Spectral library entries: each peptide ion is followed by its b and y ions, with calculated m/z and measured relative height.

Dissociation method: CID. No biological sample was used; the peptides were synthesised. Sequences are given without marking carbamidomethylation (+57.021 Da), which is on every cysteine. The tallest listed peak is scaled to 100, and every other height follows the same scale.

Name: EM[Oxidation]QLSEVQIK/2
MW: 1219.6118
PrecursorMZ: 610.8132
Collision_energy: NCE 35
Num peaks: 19
260.197 10 y2
277.085 4 b2
352.203 1 y6(2+)
388.255 31 y3
405.144 3 b3
408.745 2 y7(2+)
472.774 21 y8(2+)
487.324 30 y4
518.228 8 b4
546.292 12 y9(2+)
616.366 15 y5
703.398 100 y6
734.303 3 b6
816.483 26 y7
833.371 4 b7
944.541 18 y8
961.430 4 b8
1074.514 5 b9
1091.577 1 y9

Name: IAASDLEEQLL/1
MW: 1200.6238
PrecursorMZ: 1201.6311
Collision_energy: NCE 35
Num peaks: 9
458.225 1 b5
571.309 2 b6
700.351 7 b7
744.414 1 y6
829.394 10 b8
946.473 1 y8
957.452 51 b9
1017.510 4 y9
1070.536 100 b10

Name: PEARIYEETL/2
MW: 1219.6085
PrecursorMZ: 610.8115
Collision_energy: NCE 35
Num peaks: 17
227.103 3 b2
233.150 9 y2
362.192 2 y3
365.698 1 b6(2+)
430.219 9 b7(2+)
454.241 4 b4
491.235 2 y4
494.740 29 b8(2+)
545.264 100 b9(2+)
567.325 7 b5
654.298 2 y5
730.388 17 b6
859.431 18 b7
988.473 27 b8
994.520 5 y8
1089.521 7 b9
1123.563 1 y9

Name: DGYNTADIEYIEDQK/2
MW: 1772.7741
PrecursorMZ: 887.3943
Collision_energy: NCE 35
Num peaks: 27
275.171 6 y2
336.119 5 b3
390.198 21 y3
450.162 10 b4
519.241 67 y4
551.210 17 b5
576.775 2 y9(2+)
622.247 15 b6
632.325 52 y5
719.838 17 y12(2+)
737.274 22 b7
795.388 76 y6
801.370 10 y13(2+)
829.881 5 y14(2+)
850.358 38 b8
924.431 99 y7
979.400 25 b9
1037.515 41 y8
1142.464 24 b10
1152.542 100 y9
1223.579 62 y10
1255.548 41 b11
1324.627 29 y11
1384.590 21 b12
1438.670 17 y12
1499.617 12 b13
1627.676 6 b14

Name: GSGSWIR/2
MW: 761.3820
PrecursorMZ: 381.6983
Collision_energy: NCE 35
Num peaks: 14
145.061 31 b2
175.119 23 y1
202.082 4 b3
281.161 2 y4(2+)
288.203 24 y2
289.114 20 b4
309.672 22 y5(2+)
353.188 81 y6(2+)
474.282 46 y3
475.194 16 b5
561.314 28 y4
588.278 17 b6
618.336 100 y5
705.368 2 y6